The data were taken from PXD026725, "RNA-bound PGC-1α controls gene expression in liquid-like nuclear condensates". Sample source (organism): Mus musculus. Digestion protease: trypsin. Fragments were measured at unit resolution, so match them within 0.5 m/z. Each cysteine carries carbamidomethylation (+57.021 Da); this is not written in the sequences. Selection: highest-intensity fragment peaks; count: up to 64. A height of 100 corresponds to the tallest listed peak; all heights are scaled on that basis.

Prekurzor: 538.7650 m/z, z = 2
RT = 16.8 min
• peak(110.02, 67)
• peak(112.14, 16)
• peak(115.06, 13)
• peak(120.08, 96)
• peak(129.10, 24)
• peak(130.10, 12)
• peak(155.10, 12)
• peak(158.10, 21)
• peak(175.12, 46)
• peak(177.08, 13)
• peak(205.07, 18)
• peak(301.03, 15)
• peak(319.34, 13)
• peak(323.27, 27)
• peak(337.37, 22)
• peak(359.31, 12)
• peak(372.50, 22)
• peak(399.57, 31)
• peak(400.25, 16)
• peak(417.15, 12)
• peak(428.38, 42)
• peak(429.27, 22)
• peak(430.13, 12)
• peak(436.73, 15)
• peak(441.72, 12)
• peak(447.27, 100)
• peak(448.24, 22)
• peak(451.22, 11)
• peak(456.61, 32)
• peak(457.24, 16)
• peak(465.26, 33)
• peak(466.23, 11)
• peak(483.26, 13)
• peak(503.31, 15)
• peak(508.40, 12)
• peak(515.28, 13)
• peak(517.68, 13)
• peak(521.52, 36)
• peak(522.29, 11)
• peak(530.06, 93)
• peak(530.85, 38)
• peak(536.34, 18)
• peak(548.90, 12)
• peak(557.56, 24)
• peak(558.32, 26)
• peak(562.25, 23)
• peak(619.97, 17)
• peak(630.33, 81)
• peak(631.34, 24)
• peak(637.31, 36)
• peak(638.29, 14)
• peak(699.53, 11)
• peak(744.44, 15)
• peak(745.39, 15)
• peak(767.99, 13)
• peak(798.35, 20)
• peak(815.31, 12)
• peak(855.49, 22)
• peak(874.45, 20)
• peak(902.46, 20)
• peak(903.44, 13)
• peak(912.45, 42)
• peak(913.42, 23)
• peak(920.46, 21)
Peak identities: 175.12 -> y1 +R, 319.34 -> y3 +GS, 447.27 -> y4 +Q, 562.25 -> y5 +D, 436.73 -> y8²⁺ +GPR, 465.26 -> y9²⁺ +G, 205.07 -> b2 +FG, 359.31 -> b4 +GP, 515.28 -> b5 +R, 630.33 -> b6 +D, 902.46 -> b9 +QGS, 158.10 -> y1-NH3, 177.08 -> a2, 798.35 -> b8-NH3 or y7-NH3, 815.31 -> b8 or y7, 530.06 -> prec-H2O²⁺, 448.24 -> y4 isotope, 631.34 -> b6 isotope, 903.44 -> b9 isotope
Top candidate: FGGPRDQGSR (99%)
Elemental formula: C44H69N17O15
Precursor mass error: -0.4 ppm
Explained intensity: 37%
Bonds covered: 7 of 9
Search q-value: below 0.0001
Precursor neutral mass: 1075.515 Da
Residues the ladder does not order: G3-P4, G8-S9